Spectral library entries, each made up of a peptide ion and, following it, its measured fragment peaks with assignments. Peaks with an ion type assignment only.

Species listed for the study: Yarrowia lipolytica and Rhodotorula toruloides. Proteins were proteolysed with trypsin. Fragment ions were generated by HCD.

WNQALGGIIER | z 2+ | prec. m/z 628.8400
159.091 <37%> = imm(W)
172.106 <2%> = internal QA-CO
175.118 <10%> = y_1
200.102 <3%> = internal QA
228.133 <1%> = internal LGG
243.107 <5%> = internal NQ
243.133 <2%> = internal IE
273.133 <1%> = a_2
284.102 <31%> = b_2-NH3
301.128 <27%> = b_2
304.160 <8%> = y_2
313.186 <3%> = internal QAL
314.145 <5%> = internal NQA
379.230 <2%> = y_7++
412.160 <14%> = b_3-NH3
417.245 <11%> = y_3
427.229 <3%> = internal NQAL
429.187 <16%> = b_3
469.774 <20%> = y_9-H2O++
470.266 <2%> = y_9-NH3++
478.779 <10%> = y_9++
483.198 <16%> = b_4-NH3
500.225 <12%> = b_4
530.330 <3%> = y_4
535.801 <2%> = y_10++
587.350 <16%> = y_5
596.281 <4%> = b_5-NH3
613.309 <5%> = b_5
619.833 <4%> = precursor-H2O++
620.326 <41%> = precursor-NH3++
644.372 <100%> = y_6
757.455 <78%> = y_7
828.492 <74%> = y_8
938.539 <2%> = y_9-H2O
939.526 <10%> = y_9-NH3
956.550 <69%> = y_9
1053.563 <6%> = y_10-NH3
1070.594 <26%> = y_10
How sure: 99%